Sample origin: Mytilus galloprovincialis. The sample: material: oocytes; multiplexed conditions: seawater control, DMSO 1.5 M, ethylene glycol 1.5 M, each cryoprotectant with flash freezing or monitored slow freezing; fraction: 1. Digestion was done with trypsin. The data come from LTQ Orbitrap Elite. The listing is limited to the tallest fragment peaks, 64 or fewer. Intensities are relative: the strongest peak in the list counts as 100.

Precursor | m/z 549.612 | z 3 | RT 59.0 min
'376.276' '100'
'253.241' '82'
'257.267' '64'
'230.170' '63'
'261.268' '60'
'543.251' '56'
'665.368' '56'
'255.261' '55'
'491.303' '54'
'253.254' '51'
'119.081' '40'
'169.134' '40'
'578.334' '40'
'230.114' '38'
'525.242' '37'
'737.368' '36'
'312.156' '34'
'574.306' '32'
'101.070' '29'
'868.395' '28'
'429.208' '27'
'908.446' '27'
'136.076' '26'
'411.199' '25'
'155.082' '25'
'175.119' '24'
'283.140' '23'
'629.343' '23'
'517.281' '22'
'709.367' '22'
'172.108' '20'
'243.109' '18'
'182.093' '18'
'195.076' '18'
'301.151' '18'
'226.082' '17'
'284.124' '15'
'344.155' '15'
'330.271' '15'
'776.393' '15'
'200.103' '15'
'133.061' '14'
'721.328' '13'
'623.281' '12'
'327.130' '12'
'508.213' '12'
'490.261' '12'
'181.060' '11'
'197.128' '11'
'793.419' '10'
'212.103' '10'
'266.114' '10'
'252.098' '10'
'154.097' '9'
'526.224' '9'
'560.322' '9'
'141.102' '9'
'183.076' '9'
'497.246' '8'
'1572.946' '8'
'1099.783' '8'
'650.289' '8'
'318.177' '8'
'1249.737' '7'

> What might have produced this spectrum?
QATQNPVDQSSDK[TMT6plex] (prob. 99%)

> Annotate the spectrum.
376.276 is y1 | 491.303 is y2 | 578.334 is y3 | 665.368 is y4 | 793.419 is y5 | 908.446 is y6 | 200.103 is b2 | 301.151 is b3 | 429.208 is b4 | 543.251 is b5 | 560.322 is y3-H2O | 776.393 is y5-NH3 | 182.093 is b2-H2O | 183.076 is b2-NH3 | 283.140 is b3-H2O | 284.124 is b3-NH3 | 411.199 is b4-H2O | 525.242 is b5-H2O | 526.224 is b5-NH3 | 623.281 is b6-NH3 | 101.070 is a1 | 172.108 is a2 | 312.156 is internal PVD | 344.155 is internal TQN | 230.170 is tag ion

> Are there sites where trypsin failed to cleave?
There are none.

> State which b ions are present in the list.
b2, b3, b4 and b5.